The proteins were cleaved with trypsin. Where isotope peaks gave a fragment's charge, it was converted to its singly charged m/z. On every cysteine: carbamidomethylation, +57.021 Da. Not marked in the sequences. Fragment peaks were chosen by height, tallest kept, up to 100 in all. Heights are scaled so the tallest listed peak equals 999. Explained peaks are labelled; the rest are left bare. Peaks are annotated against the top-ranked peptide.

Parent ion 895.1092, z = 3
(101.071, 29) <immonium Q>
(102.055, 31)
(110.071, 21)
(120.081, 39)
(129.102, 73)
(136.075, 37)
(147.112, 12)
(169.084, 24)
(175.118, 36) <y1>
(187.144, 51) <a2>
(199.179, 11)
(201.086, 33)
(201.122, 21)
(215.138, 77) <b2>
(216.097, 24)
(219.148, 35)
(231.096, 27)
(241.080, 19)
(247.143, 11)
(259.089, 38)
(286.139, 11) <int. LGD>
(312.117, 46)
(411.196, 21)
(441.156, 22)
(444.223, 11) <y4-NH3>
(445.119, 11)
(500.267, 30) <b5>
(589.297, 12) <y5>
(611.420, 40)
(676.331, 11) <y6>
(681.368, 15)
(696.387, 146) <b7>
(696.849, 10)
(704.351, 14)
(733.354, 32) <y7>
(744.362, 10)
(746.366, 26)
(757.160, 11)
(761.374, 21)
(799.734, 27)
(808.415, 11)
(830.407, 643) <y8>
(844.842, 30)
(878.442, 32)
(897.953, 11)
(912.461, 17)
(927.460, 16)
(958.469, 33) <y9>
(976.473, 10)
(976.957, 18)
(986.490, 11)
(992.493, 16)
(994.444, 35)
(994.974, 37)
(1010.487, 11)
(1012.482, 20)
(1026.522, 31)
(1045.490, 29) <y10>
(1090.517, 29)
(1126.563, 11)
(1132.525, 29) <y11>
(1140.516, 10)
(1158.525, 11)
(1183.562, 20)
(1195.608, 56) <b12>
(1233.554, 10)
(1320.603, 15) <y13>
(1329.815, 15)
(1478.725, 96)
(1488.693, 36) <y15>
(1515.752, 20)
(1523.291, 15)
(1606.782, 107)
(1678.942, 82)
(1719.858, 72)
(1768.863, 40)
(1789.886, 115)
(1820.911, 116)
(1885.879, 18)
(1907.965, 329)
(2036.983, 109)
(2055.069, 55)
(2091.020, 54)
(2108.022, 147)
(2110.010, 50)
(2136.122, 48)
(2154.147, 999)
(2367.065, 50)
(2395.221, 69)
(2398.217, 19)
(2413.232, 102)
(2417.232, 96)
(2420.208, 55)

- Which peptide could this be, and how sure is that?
  TLLGDPVPSLSDPASTSSQPGSQSQAR - confident

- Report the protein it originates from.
  Arf-GAP domain and FG repeat-containing protein 2 (Agfg2, Q80WC7, Mus musculus), residues 178 to 204.

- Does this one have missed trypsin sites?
  No, none.